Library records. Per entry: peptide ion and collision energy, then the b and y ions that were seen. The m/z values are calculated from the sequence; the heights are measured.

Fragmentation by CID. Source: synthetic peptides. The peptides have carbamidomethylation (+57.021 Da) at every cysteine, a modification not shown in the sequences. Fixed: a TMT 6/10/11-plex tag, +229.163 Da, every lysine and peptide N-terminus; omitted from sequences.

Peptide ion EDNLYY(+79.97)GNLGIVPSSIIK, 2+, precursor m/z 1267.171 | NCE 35
mass=376.2757;height=7 [y1]
mass=474.2397;height=11 [b2]
mass=489.3598;height=8 [y2]
mass=588.2827;height=5 [b3]
mass=602.4438;height=3 [y3]
mass=689.4759;height=4 [y4]
mass=701.3668;height=8 [b4]
mass=776.5079;height=3 [y5]
mass=864.4301;height=9 [b5]
mass=873.5607;height=100 [y6]
mass=972.6291;height=32 [y7]
mass=973.5337;height=10 [y15^2]
mass=1030.5552;height=1 [y16^2]
mass=1085.7131;height=5 [y8]
mass=1107.4597;height=11 [b6]
mass=1142.7346;height=19 [y9]
mass=1164.4812;height=7 [b7]
mass=1255.8187;height=3 [y10]
mass=1278.5242;height=7 [b8]
mass=1369.8616;height=4 [y11]
mass=1391.6082;height=14 [b9]
mass=1426.8831;height=11 [y12]
mass=1448.6296;height=6 [b10]
mass=1561.7137;height=28 [b11]
mass=1660.7821;height=57 [b12]
mass=1669.9127;height=5 [y13]
mass=1832.9761;height=4 [y14]
mass=1946.0602;height=2 [y15]

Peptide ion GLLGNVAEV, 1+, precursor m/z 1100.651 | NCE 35
mass=400.2757;height=27 [b2]
mass=513.3598;height=41 [b3]
mass=570.3813;height=20 [b4]
mass=588.2988;height=5 [y6]
mass=684.4242;height=100 [b5]
mass=783.4926;height=80 [b6]
mass=814.4669;height=25 [y8]
mass=854.5297;height=54 [b7]
mass=983.5723;height=44 [b8]

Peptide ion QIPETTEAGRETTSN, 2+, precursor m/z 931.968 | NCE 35
mass=358.2288;height=46 [b1]
mass=471.3128;height=60 [b2]
mass=551.2308;height=1 [y5]
mass=656.8566;height=9 [b10^2]
mass=697.4082;height=17 [b4]
mass=707.3318;height=4 [y6]
mass=721.3779;height=11 [b11^2]
mass=753.3575;height=1 [y14^2]
mass=764.3533;height=5 [y7]
mass=771.9017;height=4 [b12^2]
mass=798.4559;height=5 [b5]
mass=822.4255;height=8 [b13^2]
mass=835.3904;height=20 [y8]
mass=865.9415;height=16 [b14^2]
mass=899.5035;height=19 [b6]
mass=964.4330;height=3 [y9]
mass=1028.5461;height=25 [b7]
mass=1065.4807;height=4 [y10]
mass=1099.5833;height=8 [b8]
mass=1156.6047;height=2 [b9]
mass=1166.5284;height=13 [y11]
mass=1295.5709;height=5 [y12]
mass=1392.6238;height=100 [y13]
mass=1505.7078;height=18 [y14]

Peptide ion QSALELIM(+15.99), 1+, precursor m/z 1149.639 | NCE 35
mass=358.2288;height=2 [b1]
mass=445.2608;height=3 [b2]
mass=516.2979;height=8 [b3]
mass=629.3820;height=12 [b4]
mass=758.4246;height=42 [b5]
mass=871.5087;height=72 [b6]
mass=984.5927;height=100 [b7]